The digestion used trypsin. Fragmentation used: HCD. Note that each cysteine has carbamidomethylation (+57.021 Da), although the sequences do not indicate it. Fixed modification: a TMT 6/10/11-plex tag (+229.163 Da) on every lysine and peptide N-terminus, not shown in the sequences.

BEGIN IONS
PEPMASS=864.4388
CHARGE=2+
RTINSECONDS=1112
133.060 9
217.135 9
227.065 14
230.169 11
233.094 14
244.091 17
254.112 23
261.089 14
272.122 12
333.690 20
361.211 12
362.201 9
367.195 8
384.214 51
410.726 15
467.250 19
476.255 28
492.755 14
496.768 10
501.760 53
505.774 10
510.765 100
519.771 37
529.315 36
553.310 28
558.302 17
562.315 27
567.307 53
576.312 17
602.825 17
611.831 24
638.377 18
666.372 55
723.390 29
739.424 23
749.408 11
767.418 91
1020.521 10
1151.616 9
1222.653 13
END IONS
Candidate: IGEHTPSSLAIMEN (confidence 0.99)
Calculated monoisotopic mass: 1726.8763 Da; Precursor error: -7.7 ppm; Explained intensity: 67%; Cleavages seen: 8 of 13; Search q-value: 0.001; Peptide ends: one end was not made by the enzyme; Residues whose order the peaks leave open: I1-E3, P6-S7, I11-E13
Explained peaks:
y1 +N 133.060
b3 +IGE 529.315
b4 +H 666.372
b5 +T 767.418
b7 2+ +PS 476.255
b8 2+ +S 519.771
b9 +L 1151.616
b9 2+ 576.312
b10 +A 1222.653
b10 2+ 611.831
y2-H2O 244.091
b5-H2O 749.408
b7-H2O 2+ 467.250
b8-H2O 1020.521
b8-H2O 2+ 510.765
b9-H2O 2+ 567.307
b10-H2O 2+ 602.825
a4 638.377
a5 739.424
internal-ME-CO 233.094
internal-PSS-H2O 254.112
internal-ME 261.089
internal-PSS 272.122
tag ion 230.169